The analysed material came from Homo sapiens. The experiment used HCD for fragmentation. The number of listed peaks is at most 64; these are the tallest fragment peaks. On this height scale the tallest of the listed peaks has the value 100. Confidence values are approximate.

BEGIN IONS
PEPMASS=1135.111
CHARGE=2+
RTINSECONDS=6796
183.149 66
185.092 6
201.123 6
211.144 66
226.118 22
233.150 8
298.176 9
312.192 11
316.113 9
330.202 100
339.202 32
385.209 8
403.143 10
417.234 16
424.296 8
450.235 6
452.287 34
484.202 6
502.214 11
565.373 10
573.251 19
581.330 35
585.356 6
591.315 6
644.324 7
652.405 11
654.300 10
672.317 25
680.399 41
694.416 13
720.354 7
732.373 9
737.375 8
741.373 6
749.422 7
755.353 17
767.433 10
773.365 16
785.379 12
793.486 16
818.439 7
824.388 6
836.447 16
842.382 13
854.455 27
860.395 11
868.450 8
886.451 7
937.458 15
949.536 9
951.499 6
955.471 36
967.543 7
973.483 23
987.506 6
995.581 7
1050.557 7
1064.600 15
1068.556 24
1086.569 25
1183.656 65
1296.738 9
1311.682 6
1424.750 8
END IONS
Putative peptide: GLSDEAVTSLLPQLIEVSSPIT
Probability: 0.99
Elemental formula: C100H169N23O36
Intensity explained: 75%
Cleavages seen: 13 of 21
From protein: Apolipoprotein B-100 (APOB, P04114)
Location: 357-378
Residues whose order the peaks leave open: G1-E5, P12-Q13, E16-S18, I21-T22
Annotation: y3 (330.202) | LP-CO internal (183.149) | LP internal (211.144) | y11 (1183.656) | PQLIEV internal (680.399) | b10-H2O (955.471) | PQLIE internal (581.330) | LLPQ internal (452.287) | LPQ internal (339.202) | b7 (672.317) | b11 (1086.569) | b11-H2O (1068.556) | b10 (973.483) | PQ internal (226.118) | b6 (573.251) | b8-H2O (755.353) | b8 (773.365) | y4 (417.234) | b9-H2O (842.382) | y3-H2O (312.192) | b9 (860.395) | b5 (502.214) | b7-H2O (654.300) | SDEA internal (403.143) | SPI internal (298.176) | y12 (1296.738) | y7 (732.373) | DEA internal (316.113) | b14 (1424.750) | SSPI internal (385.209) | y2 (233.150) | a7 (644.324) | b13 (1311.682) | LS internal (201.123) | b5-H2O (484.202) | SP internal (185.092)